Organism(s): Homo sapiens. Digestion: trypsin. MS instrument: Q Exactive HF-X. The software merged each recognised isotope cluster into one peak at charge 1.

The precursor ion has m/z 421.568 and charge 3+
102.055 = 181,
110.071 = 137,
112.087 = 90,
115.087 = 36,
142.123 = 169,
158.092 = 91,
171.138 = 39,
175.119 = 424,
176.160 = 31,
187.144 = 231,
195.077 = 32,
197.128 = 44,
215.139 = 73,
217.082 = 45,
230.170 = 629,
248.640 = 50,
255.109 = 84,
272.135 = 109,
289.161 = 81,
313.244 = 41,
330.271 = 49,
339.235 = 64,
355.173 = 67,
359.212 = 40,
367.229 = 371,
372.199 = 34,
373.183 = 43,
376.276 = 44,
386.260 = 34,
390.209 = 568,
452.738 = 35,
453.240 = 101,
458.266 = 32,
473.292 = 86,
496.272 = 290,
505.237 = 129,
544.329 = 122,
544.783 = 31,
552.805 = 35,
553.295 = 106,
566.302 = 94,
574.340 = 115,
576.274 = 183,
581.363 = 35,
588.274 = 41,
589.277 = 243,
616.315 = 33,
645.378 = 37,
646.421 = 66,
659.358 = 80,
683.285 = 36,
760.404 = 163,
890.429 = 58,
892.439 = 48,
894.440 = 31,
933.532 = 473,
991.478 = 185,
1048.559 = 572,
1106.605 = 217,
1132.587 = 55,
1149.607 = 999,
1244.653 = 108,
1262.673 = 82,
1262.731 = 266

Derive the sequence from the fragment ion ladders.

A precursor at m/z 421.568 with charge 3+ means a neutral mass of 1261.682 Da.

Reading from the C-terminal end, the y series starts at water plus a proton (19.018):
y1 175.119: +156.101 = R
y2 289.161: +114.042 = N
y3 390.209: +101.048 = T
y4 505.237: +115.028 = D
y5 576.274: +71.037 = A
y6 933.532: +357.258 = K(+229.16)
y7 1048.559: +115.027 = D
y8 1149.607: +101.048 = T
Last y -> MH+ (whole peptide): 113.08 = L/I

Answer: the peptide is ITDK[TMT6plex]ADTNR, with calculated mass 1261.683 Da. Caveat: nothing in these steps tells L from I.

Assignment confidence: 99%
Peak assignments: 112.087 R-NH3 immonium | 158.092 y1-NH3 | 175.119 y1 | 187.144 a2 | 197.128 b2-H2O | 215.139 b2 | 217.082 int(TD) | 230.170 whole tag | 272.135 y2-NH3 | 289.161 y2 | 372.199 y3-H2O | 373.183 y3-NH3 | 390.209 y3 | 458.266 y6-H2O++ | 473.292 int(DK[TMT6plex]) | 505.237 y4 | 544.329 int(DK[TMT6plex]A) | 566.302 y8-H2O++ | 574.340 int(TDK[TMT6plex]) | 576.274 y5 | 645.378 int(TDK[TMT6plex]A) | 659.358 int(DK[TMT6plex]AD) | 933.532 y6 | 1048.559 y7 | 1132.587 y8-NH3 | 1149.607 y8